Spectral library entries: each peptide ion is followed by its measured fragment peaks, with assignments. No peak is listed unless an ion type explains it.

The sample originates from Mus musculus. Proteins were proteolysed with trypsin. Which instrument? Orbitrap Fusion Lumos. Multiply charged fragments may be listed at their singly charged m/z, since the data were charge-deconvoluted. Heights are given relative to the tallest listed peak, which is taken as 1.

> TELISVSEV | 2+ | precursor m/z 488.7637
{712.3859, 0.084} b7-H2O
{544.2950, 0.150} b5
{526.2849, 0.197} b5-H2O
{457.2642, 0.291} b4
{429.2678, 0.083} a4
{344.1808, 1.000} b3
{334.1595, 0.157} y3
{316.1501, 0.131} y3-H2O
{231.0968, 0.616} b2
{229.1179, 0.799} y2-H2O
{217.0815, 0.687} internal SE
{203.1024, 0.190} a2
{199.0705, 0.205} internal SE-H2O
{189.0868, 0.090} internal SE-CO
{118.0862, 0.982} y1
Certainty: 98%